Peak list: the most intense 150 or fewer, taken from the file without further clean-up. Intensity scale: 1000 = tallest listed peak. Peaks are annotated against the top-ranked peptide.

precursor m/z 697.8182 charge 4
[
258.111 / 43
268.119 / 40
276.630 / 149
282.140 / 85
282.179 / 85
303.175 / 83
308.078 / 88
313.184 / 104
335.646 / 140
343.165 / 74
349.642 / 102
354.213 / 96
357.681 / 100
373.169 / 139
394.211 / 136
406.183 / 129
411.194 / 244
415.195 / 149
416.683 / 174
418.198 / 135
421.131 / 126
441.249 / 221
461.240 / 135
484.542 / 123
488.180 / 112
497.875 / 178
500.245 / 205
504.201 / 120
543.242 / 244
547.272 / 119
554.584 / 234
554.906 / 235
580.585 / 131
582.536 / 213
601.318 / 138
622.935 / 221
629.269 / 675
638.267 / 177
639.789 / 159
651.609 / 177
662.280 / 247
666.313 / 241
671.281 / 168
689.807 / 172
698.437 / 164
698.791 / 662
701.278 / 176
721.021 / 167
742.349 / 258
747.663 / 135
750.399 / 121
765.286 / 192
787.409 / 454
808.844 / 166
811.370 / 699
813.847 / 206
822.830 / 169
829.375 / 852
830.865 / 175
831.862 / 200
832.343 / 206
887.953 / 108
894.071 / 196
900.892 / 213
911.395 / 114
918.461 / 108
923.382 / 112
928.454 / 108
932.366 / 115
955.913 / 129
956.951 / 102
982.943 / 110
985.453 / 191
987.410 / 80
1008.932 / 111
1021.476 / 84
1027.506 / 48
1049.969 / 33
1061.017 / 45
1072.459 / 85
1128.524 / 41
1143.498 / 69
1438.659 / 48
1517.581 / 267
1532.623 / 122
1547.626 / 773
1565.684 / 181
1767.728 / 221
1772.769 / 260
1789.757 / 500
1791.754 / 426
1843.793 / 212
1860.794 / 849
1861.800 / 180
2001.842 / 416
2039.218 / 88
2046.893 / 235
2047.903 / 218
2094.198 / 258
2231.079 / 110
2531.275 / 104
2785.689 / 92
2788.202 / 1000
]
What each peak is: y7^2 = 394.211, b7-H2O^2 = 406.183, int(PANQ) = 411.194, b7^2 = 415.195, b9^2 = 500.245, b5 = 629.269, b6 = 742.349, y7 = 787.409, b7-H2O = 811.370, b7 = 829.375, y14^2 = 830.865, b8 = 928.454, b18^2 = 1049.969, b10 = 1128.524, y13 = 1547.626, y15-NH3 = 1772.769, y15 = 1789.757, y16-NH3 = 1843.793, y16 = 1860.794, y16+i = 1861.800, b17 = 2001.842, y18 = 2046.893, y18+i = 2047.903
Matches:
1) AYHEQLSVAEITNAC[+57.0215]FEPANQMVK with a potassium ion in place of a proton (+37.956 Da) (unlocalised) - weak, 40%

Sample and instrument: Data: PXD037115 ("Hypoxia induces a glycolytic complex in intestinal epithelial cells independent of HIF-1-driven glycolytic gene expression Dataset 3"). Sample organism: Homo sapiens. Sample conditions: strain: Caco-2; material: cells. Digested with trypsin. Instrument = Q Exactive. Charge deconvolution was applied to those fragments whose charge was readable.